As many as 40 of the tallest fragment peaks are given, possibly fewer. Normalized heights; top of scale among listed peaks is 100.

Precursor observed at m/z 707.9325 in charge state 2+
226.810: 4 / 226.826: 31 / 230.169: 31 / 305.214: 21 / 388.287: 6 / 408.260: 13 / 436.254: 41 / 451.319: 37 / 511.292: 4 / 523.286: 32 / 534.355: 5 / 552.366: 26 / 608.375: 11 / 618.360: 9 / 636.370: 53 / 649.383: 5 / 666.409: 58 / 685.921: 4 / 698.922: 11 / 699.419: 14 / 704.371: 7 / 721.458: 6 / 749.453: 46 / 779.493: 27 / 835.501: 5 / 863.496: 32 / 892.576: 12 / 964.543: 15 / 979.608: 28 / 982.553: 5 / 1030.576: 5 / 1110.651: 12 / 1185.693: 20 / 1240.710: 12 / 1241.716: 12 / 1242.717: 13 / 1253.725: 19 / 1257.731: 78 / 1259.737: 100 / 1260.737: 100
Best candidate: [TMTpro]-MSLINTK[TMTpro]
Posterior probability: 0.99
Calculated mass: 1413.8511 Da
Mass error: -0.4 ppm
Intensity explained: 52%
Bond coverage: 6 of 6
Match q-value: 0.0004
Measured neutral mass: 1413.850 Da
Assigned peaks: 305.214 whole tag, 408.260 a1, 436.254 b1, 451.319 y1, 523.286 b2, 534.355 y2-H2O, 552.366 y2, 608.375 a3, 618.360 b3-H2O, 636.370 b3, 649.383 y3-NH3, 666.409 y3, 698.922 prec-H2O++, 699.419 prec-NH3++, 721.458 a4, 749.453 b4, 779.493 y4, 835.501 a5, 863.496 b5, 892.576 y5, 964.543 b6, 979.608 y6

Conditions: Digestion: trypsin. The experiment used Orbitrap Fusion Lumos as its mass spectrometer.